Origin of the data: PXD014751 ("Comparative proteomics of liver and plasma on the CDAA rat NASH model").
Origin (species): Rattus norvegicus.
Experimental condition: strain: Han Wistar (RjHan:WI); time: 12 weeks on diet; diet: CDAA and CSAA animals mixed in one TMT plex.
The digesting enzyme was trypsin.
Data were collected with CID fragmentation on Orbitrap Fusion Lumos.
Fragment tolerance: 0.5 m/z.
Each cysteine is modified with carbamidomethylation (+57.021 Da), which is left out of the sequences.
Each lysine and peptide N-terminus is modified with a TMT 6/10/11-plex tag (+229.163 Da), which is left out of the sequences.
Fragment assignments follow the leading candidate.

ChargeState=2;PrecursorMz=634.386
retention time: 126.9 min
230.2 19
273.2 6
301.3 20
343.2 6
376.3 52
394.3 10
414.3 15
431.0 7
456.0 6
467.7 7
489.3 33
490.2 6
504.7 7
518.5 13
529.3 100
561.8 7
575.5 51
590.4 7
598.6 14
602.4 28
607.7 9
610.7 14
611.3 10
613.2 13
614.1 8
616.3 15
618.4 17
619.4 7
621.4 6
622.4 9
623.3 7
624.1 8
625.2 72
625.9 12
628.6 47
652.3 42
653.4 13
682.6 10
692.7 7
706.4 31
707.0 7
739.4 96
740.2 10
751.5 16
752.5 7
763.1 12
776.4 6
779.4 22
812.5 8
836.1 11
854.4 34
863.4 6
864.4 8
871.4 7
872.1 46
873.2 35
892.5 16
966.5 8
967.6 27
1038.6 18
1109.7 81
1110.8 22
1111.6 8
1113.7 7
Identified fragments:
mz,ion
376.3,y1+
489.3,y2+
652.3,y3+
739.4,y4+
854.4,y5+
967.6,y6+
301.3,b1+
414.3,b2+
529.3,b3+
616.3,b4+
779.4,b5+
892.5,b6+
273.2,a1+
625.2,precursor-H2O++
490.2,y2+ 13C
653.4,y3+ 13C
740.2,y4+ 13C
Putative peptide: AIDSYIK (99%)
PTMs: only the fixed ones; Calculated monoisotopic mass: 1266.7589 Da; Share of listed intensity explained: 45%; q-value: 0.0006; Organism: Rattus norvegicus; Observed mass: 1266.757 Da; Cleavage: one end was not made by the enzyme; Order not shown by the fragments: none